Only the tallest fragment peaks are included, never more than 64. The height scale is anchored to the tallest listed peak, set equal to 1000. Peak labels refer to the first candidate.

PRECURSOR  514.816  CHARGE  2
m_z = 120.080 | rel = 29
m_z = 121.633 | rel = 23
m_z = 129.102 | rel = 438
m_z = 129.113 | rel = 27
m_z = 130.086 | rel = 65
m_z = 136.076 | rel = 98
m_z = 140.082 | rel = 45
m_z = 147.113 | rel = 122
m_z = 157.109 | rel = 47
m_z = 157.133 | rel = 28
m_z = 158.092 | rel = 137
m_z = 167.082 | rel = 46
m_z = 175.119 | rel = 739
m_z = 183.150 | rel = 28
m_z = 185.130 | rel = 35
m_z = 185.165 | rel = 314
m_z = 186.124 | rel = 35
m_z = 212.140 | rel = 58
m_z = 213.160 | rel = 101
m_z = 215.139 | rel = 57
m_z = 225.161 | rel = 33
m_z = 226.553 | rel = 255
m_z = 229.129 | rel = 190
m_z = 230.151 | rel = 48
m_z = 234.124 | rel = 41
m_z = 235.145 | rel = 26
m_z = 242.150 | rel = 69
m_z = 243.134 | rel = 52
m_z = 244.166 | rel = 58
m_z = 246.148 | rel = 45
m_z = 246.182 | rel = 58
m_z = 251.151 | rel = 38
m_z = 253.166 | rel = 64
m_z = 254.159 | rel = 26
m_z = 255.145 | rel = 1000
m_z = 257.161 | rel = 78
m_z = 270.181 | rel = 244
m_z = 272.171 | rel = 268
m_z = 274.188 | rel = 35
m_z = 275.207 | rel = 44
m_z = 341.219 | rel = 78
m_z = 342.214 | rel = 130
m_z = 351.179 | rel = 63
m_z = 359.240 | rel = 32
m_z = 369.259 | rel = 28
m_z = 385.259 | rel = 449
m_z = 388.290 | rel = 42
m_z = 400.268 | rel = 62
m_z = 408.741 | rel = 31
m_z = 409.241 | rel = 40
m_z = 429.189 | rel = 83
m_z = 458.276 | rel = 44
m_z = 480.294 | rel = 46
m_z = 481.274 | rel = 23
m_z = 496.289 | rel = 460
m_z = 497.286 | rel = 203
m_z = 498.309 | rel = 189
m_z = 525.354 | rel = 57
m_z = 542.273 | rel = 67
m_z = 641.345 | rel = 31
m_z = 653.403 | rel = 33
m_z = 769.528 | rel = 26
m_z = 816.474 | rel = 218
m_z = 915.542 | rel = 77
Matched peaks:
147.11 → y1
275.21 → y2
388.29 → y3
525.35 → y4
653.40 → y5
816.47 → y6
408.74 → y6^2
915.54 → y7
458.28 → y7^2
213.16 → b2
641.35 → b5
129.10 → y1-H2O
130.09 → y1-NH3
185.17 → a2
136.08 → imm Y
Best candidate: IVYQHLKK
Probability correct: 99%
Also possible: nothing close
Chemical formula: C49H81N13O11
Share of listed intensity explained: 22%
Bond coverage: 7 of 7
From protein: tRNA modification GTPase MnmE (mnmE, H9U9Y2)
Protein positions: 452-459
Precursor neutral mass: 1027.617 Da
Order not shown by the fragments: none

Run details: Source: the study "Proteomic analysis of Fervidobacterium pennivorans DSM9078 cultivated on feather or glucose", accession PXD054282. The sample is from Fervidobacterium pennivorans DSM 9078. The sample: strain: DSM 9078; genome: CP003260. Digestion protease: trypsin. Acquisition instrument: Orbitrap Exploris 480.